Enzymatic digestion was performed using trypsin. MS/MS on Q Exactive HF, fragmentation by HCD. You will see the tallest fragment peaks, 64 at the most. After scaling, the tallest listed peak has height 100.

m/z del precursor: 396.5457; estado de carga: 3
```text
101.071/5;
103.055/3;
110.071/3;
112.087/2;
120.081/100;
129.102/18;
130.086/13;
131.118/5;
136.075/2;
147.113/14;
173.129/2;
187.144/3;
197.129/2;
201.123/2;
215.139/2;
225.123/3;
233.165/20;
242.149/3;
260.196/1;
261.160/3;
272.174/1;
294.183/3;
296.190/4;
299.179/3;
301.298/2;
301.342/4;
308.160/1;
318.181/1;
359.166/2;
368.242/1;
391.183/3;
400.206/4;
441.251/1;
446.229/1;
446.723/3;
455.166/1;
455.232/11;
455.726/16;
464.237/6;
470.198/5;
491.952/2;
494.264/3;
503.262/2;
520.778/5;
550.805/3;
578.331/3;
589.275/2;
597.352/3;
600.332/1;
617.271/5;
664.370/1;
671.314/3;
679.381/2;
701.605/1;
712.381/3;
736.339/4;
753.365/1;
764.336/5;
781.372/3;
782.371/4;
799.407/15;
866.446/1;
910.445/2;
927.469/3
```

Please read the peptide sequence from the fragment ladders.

The precursor has m/z 396.5457 and charge 3+, which gives a neutral mass of 1186.615 Da.

The y ions, taken from the C-terminus, build up from water plus a proton (19.018):
y1 147.113: +128.095 = K
y2 294.183: +147.070 = F
y3 441.251: +147.068 = F
y4 597.352: +156.101 = R
y5 712.381: +115.029 = D
y6 799.407: +87.026 = S
y7 927.469: +128.062 = Q
Step from the final y ion to the whole peptide (MH+): 260.15 = a gap that could be F + L/I

Together the steps give [260.15]QSDRFFK, with each open stretch written as its mass.

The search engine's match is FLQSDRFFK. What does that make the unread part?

The gap of 260.15 is FL, calculated 260.152.
Total: 1186.613 Da calculated, 1186.615 Da from the precursor.

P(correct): 99%
Peaks accounted for: 101.071 is imm Q, 112.087 is imm R-NH3, 120.081 is imm F, 129.102 is y1-H2O, 130.086 is y1-NH3, 147.113 is y1, 233.165 is a2, 242.149 is LQ internal, 261.160 is b2, 294.183 is y2, 299.179 is y4++, 359.166 is SDR internal, 400.206 is y6++, 441.251 is y3, 455.232 is y7-H2O++, 455.726 is y7-NH3++, 464.237 is y7++, 520.778 is y8++, 597.352 is y4, 712.381 is y5, 782.371 is y6-NH3, 799.407 is y6, 910.445 is y7-NH3, 927.469 is y7